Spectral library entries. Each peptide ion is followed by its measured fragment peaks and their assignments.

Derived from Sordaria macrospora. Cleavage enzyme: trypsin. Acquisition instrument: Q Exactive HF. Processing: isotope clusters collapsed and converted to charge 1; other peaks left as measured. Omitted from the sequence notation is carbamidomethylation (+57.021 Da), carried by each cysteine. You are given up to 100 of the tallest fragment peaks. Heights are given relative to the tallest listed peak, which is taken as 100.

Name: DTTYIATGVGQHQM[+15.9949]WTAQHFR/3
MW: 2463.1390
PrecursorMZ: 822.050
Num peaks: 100
175.119 9 y_1
189.087 5 a_2
199.072 12 b_2-18
212.103 2
213.158 2
217.082 7 b_2
223.656 2
237.124 12 int TY-28
244.094 2
247.108 2 int TY-18
249.160 7 int YI-28
254.112 5
256.091 2
265.119 14 int TY
277.155 2 int YI
282.108 32
284.198 2
300.119 56 b_3-18
318.129 15 b_3
322.187 8 y_2
360.193 2
417.174 2
435.188 5
445.172 3
453.201 6 a_4
459.248 10 y_3
463.181 30 b_4-18
481.192 13 b_4
566.274 3
576.266 2 b_5-18
587.303 6 y_4
594.271 3 b_5
612.808 5
647.313 9 b_6-18
648.075 2
651.317 2
658.342 13 y_5
732.861 2
734.338 2 y_11-18^2+
735.361 7
735.877 2
742.899 6
743.387 3
759.393 12 y_6
760.381 4
779.375 3
790.417 6
792.390 3
798.414 10
812.900 2
813.380 2
859.910 5
891.416 5 y_15-18^2+
894.937 3
896.420 2
918.428 5
935.728 3
945.477 10 y_7
946.465 5
983.485 5 y_17-18^2+
983.968 6 y_17-17^2+
993.975 2
1000.490 2
1028.513 10
1071.485 2
1074.023 9 y_18^2+
1075.500 2
1092.519 12 y_8
1093.504 5
1115.561 2
1124.528 2 y_19^2+
1155.546 3
1156.570 12 y_9-64
1157.555 5
1202.602 3
1220.561 11 y_9
1293.620 9 y_10-64
1357.615 25 y_10
1370.841 2
1478.695 3 y_12-64
1478.714 14
1542.683 5
1542.701 31 y_12
1577.766 5 y_13-64
1634.792 28 y_14-64
1681.764 4 y_14-17
1698.794 38 y_14
1735.844 33 y_15-64
1789.847 11
1799.844 50 y_15
1801.826 8
1806.879 79 y_16-64
1852.871 21 y_16-18
1854.856 7
1870.875 100 y_16
1872.854 18
1919.958 38 y_17-64
1983.963 62 y_17
2082.992 12
2147.016 11 y_18
Probability: 99%

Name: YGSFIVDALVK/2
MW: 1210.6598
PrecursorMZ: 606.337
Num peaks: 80
84.045 2
84.082 3 Imm-K-17
86.097 41 Imm-L/I
87.056 2
91.055 7
110.072 3
119.050 5
120.081 24 Imm-F
129.103 8 y_1-18
130.086 9 y_1-17
133.087 2
136.076 100 Imm-Y
147.112 15 y_1
148.076 9
157.097 2
157.134 8 int AL-28
159.091 2
160.076 1
170.060 2
175.119 6
185.128 6 int AL
185.165 9 int IV-28
187.145 5
189.103 2
190.355 1
193.097 15 a_2
201.123 3
207.113 23 int SF-28
213.160 3 int IV
215.139 3
221.092 49 b_2
229.117 2
233.165 10
235.107 10 int SF
242.151 6
243.134 2
244.167 1
246.123 2
246.181 13 y_2
274.118 6 int GSF-18
286.138 10 int VDA
290.113 18 b_3-18
292.129 2 int GSF
300.156 8 int DAL
308.124 23 b_3
328.187 2 int IVD
330.181 3
355.198 2
359.265 10 y_3
371.228 3
399.223 24 int IVDA
405.213 3 int GSFI
409.186 13
410.176 2
427.198 9
430.303 20 y_4
437.184 3 b_4-18
447.224 2
484.320 2
487.287 2 y_9-18^2+
498.289 7
500.294 3
512.311 3
515.802 2 y_10-18^2+
523.258 2
540.278 3
545.330 16 y_5
633.323 2
644.399 57 y_6
659.370 2
690.354 2
757.348 2
757.484 47 y_7
901.527 3
904.551 19 y_8
991.586 16 y_9
992.576 5
998.439 2
1028.632 3
1048.605 25 y_10
Probability: 99%

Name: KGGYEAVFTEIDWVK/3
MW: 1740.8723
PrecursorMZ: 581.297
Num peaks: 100
84.045 15 Imm-E-18
84.082 21 Imm-K-17
86.097 77 Imm-L/I
101.071 11
102.056 11 Imm-E
103.055 3
110.072 14
120.081 100 Imm-F
129.066 2
129.103 19 y_1-18
129.112 3
130.066 9
130.087 9 y_1-17
132.081 8
136.076 37 Imm-Y
143.118 3 int AV-28
147.113 15 y_1
157.061 3
157.134 8
159.077 3
159.092 81 Imm-W
165.055 6
166.087 19
170.060 7
171.113 8 int AV
173.129 12
175.120 23
176.107 6
182.081 9
183.113 5
185.092 3
185.129 7
185.165 10
187.087 10
187.108 8
187.145 3
193.097 8
197.129 6
199.181 6
200.140 10
201.124 15 int ID-28
203.068 3
203.103 5 int TE-28
213.088 6 int TE-18
213.160 3
215.141 5 int EI-28
221.129 3
222.312 5
227.176 3
228.135 6
229.119 13 int ID
231.096 3 int TE
233.167 5
239.104 8
243.134 3 int EI
244.166 7
246.181 6 y_2
267.108 6
272.175 6
274.188 13
277.118 8
302.114 7 int DW
312.179 3
326.144 5
328.187 16
358.162 3 int EID
368.158 6
371.134 2
389.145 9
389.191 3
406.209 3 b_4
415.199 6 int IDW
432.262 8 y_3
439.232 4
457.228 3
459.210 3 int TEID
478.195 3
481.240 5
535.250 7 b_5
547.288 10 y_4
553.317 9
589.313 17
603.306 7
606.291 28 b_6
609.302 5
660.353 53
677.362 6 a_7
681.379 5
705.359 30 b_7
738.348 2
773.435 20
789.411 11 y_6
792.424 3
809.430 4
821.382 5
880.468 13
890.454 10 y_7
959.512 6
1019.524 3 y_8-18
1037.532 2 y_8
Probability: 99%

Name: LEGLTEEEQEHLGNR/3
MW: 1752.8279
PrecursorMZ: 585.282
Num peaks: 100
129.102 12
130.086 4
136.076 10
143.118 10 int GL-28
147.113 4
159.112 2
171.113 7 int GL
173.129 13
175.120 12 y_1
185.093 3
185.165 8
187.071 4 int EG
187.108 2
187.145 2
197.129 5
201.123 3
203.102 5 int TE-28
213.087 4 int TE-18
215.139 46 a_2
228.134 3
231.097 8 int TE
241.082 3 int EE-18
243.134 25 b_2
253.093 13
254.150 6
259.094 3 int EE
272.161 5 a_3
282.146 3 b_3-18
289.161 3 y_2
294.183 3
300.156 25 b_3
310.176 3
320.172 8
338.182 11
346.183 28 y_3
355.197 2
360.142 6 int TEE
365.182 4
383.191 8
385.245 4
418.707 3 y_7-17^2+
453.213 5
459.268 23 y_4
476.248 3
491.740 3 y_8^2+
512.238 3
524.254 5
533.285 6
539.357 3
552.278 3
554.289 3
576.292 2
596.328 27 y_5
598.297 6
637.310 2
646.373 10
696.334 3
711.371 3
715.346 6
717.409 24
725.369 20 y_6
727.847 6 y_12^2+
728.359 3
738.851 3
744.353 6
747.356 4 y_13-18^2+
773.926 3
803.370 3
804.397 3
815.414 3
820.883 4 y_14^2+
826.381 4
832.436 56
836.403 3 y_7-17
843.414 6
853.429 19 y_7
919.421 5
923.447 4
943.486 5
964.461 7 y_8-18
969.494 100
982.470 19 y_8
1053.445 3
1082.567 2
1093.509 10 y_9-18
1094.498 2
1111.514 32 y_9
1116.573 3
1204.548 2
1222.544 15 y_10-18
1240.550 25 y_10
1241.571 5
1323.581 11 y_11-18
1341.603 57 y_11
1491.710 5
1494.692 8 y_13-17
1508.731 7
1511.709 41 y_13
1622.745 11 y_14-18
1641.739 6
Probability: 99%